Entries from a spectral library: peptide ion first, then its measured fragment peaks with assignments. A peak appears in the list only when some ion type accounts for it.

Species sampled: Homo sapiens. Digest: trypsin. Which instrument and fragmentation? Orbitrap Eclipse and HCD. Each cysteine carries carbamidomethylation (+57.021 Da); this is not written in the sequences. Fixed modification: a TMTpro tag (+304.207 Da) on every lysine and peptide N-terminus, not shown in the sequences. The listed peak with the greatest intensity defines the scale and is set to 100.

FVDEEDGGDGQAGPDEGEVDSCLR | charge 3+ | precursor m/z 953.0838
#1 173.0552 : 15 <int(DG)>
#2 175.1184 : 26 <y1>
#3 186.0868 : 11 <int(GQ)>
#4 213.0864 : 32 <int(PD)>
#5 230.0765 : 21 <int(DGG)>
#6 245.0762 : 16 <int(DE)>
#7 270.1078 : 23 <int(GPD)>
#8 288.2024 : 10 <y2>
#9 305.2138 : 10 <intact tag>
#10 342.1288 : 17 <int(PDE)>
#11 345.1032 : 13 <int(DGGD)>
#12 399.1501 : 13 <int(GPDE)>
#13 424.2873 : 15 <a1>
#14 448.2330 : 10 <y3>
#15 452.2822 : 70 <b1>
#16 535.2645 : 100 <y4>
#17 551.3505 : 69 <b2>
#18 650.2911 : 42 <y5>
#19 666.3772 : 80 <b3>
#20 749.3589 : 42 <y6>
#21 767.4241 : 10 <a4>
#22 795.4191 : 57 <b4>
#23 878.4012 : 16 <y7>
#24 896.4655 : 9 <a5>
#25 924.4611 : 43 <b5>
#26 935.4224 : 79 <y8>
#27 1039.4874 : 41 <b6>
#28 1046.4532 : 19 <y9-H2O>
#29 1064.4641 : 51 <y9>
#30 1096.5088 : 16 <b7>
#31 1153.5292 : 11 <b8>
#32 1179.4899 : 24 <y10>
#33 1268.5559 : 17 <b9>
#34 1276.5431 : 38 <y11>
#35 1277.5457 : 39 <y11 iso1>
#36 1325.5778 : 9 <b10>
#37 1333.5647 : 54 <y12>
#38 1334.5671 : 60 <y12 iso1>
#39 1404.6007 : 27 <y13>
#40 1405.6039 : 31 <y13 iso1>
Conf.: 99%

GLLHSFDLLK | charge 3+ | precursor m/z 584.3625
#1 110.0708 : 95 <imm(H)>
#2 225.0975 : 15 <int(HS)>
#3 305.2139 : 25 <intact tag>
#4 363.2348 : 45 <b4²⁺>
#5 397.7449 : 28 <b5-H2O²⁺>
#6 406.7510 : 37 <b5²⁺>
#7 447.3246 : 12 <a2>
#8 451.3189 : 100 <y1>
#9 475.3187 : 66 <b2>
#10 537.7977 : 36 <b7²⁺>
#11 560.4064 : 14 <a3>
#12 564.4026 : 36 <y2>
#13 588.4030 : 97 <b3>
#14 677.4865 : 17 <y3>
Conf.: 99%